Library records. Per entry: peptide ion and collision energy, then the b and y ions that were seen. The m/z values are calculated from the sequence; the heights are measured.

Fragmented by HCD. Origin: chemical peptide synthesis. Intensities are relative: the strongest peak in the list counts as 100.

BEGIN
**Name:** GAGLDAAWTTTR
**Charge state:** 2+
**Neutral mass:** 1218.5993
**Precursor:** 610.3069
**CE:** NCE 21
ProductMz  intensity  ion
129.066    4.0        b2
175.119    5.0        y1
186.087    11.0       b3
276.167    8.0        y2
299.171    32.0       b4
368.193    3.0        y6++
377.214    14.0       y3
414.198    24.0       b5
461.225    3.0        y8++
478.262    38.0       y4
485.235    20.0       b6
517.767    8.0        y9++
546.278    19.0       y10++
556.273    28.0       b7
581.796    3.0        y11++
664.341    75.0       y5
735.378    56.0       y6
742.352    18.0       b8
806.416    43.0       y7
843.400    5.0        b9
921.442    100.0      y8
944.447    3.0        b10
1034.526   2.0        y9
1045.495   1.0        b11
1091.548   8.0        y10
END

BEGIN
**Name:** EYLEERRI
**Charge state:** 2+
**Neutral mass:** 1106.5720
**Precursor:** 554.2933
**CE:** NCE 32
ProductMz  intensity  ion
132.102    5.0        y1
287.177    39.0       y4++
288.203    8.0        y2
293.113    34.0       b2
351.698    8.0        y5++
406.197    7.0        b3
408.240    8.0        y6++
444.304    23.0       y3
488.746    100.0      b7++
489.772    61.0       y7++
702.389    6.0        y5
815.473    6.0        y6
820.384    8.0        b6
END

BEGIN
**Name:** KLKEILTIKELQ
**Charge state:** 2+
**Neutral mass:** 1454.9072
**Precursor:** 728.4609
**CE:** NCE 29
ProductMz  intensity  ion
147.076    83.0       y1
242.186    31.0       b2
260.160    44.0       y2
370.281    18.0       b3
389.203    6.0        y3
499.324    12.0       b4
517.298    41.0       y4
534.363    10.0       b9++
598.884    59.0       b10++
607.871    54.0       y10++
612.408    25.0       b5
630.382    18.0       y5
655.426    100.0      b11++
664.413    16.0       y11++
725.492    29.0       b6
731.430    32.0       y6
826.540    23.0       b7
844.514    26.0       y7
939.624    35.0       b8
957.598    18.0       y8
1067.719   9.0        b9
1086.641   18.0       y9
1196.761   16.0       b10
1214.735   10.0       y10
1309.845   9.0        b11
1327.820   5.0        y11
END

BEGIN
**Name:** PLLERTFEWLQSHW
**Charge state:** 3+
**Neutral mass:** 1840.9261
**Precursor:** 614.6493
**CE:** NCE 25
ProductMz  intensity  ion
205.097    5.0        y1
211.144    25.0       b2
324.228    3.0        b3
335.669    2.0        y5++
342.156    6.0        y2
355.713    1.0        b6++
428.709    4.0        y6++
429.188    6.0        y3
429.248    3.0        b7++
493.769    16.0       b8++
557.247    11.0       y4
586.809    13.0       b9++
643.351    6.0        b10++
670.331    10.0       y5
695.339    3.0        y10++
707.380    5.0        b11++
750.896    3.0        b12++
759.860    15.0       y11++
816.402    100.0      y12++
819.425    5.0        b13++
856.410    7.0        y6
872.944    37.0       y13++
985.453    2.0        y7
986.531    7.0        b8
1172.610   3.0        b9
1285.694   1.0        b10
END

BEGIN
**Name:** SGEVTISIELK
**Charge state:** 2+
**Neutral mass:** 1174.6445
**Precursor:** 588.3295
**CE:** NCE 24
ProductMz  intensity  ion
145.061    15.0       b2
147.113    4.0        y1
260.197    7.0        y2
274.103    66.0       b3
373.172    22.0       b4
389.239    6.0        y3
451.781    3.0        y8++
474.219    9.0        b5
502.324    6.0        y4
516.303    2.0        y9++
587.304    2.0        b6
589.356    38.0       y5
702.440    31.0       y6
803.487    100.0      y7
902.556    44.0       y8
1031.598   5.0        y9
1088.620   2.0        y10
END

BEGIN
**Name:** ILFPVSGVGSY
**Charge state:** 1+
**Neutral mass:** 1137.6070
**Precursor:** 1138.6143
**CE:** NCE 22
ProductMz  intensity  ion
227.175    1.0        b2
374.244    3.0        b3
471.297    3.0        b4
482.225    1.0        y5
569.257    15.0       y6
570.365    13.0       b5
657.397    14.0       b6
714.419    10.0       b7
765.378    100.0      y8
813.487    49.0       b8
870.508    12.0       b9
912.446    35.0       y9
957.540    14.0       b10
END

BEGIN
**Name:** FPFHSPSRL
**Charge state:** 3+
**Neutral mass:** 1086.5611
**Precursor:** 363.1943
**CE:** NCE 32
ProductMz  intensity  ion
132.102    3.0        y1
236.648    12.0       y4++
245.128    8.0        b2
265.132    2.0        b4++
288.203    2.0        y2
348.693    38.0       y6++
357.174    2.0        b6++
375.235    14.0       y3
422.227    7.0        y7++
470.754    3.0        y8++
472.288    82.0       y4
559.320    100.0      y5
696.379    42.0       y6
843.447    15.0       y7
END

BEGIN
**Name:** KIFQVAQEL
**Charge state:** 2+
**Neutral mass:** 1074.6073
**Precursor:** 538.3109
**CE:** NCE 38
ProductMz  intensity  ion
132.102    100.0      y1
242.186    7.8        b2
259.160    7.8        b4++
261.145    6.5        y2
308.694    3.9        b5++
389.203    14.3       y3
389.255    7.8        b3
517.313    35.1       b4
616.382    52.0       b5
687.419    33.8       b6
815.477    14.3       b7
944.520    3.9        b8
END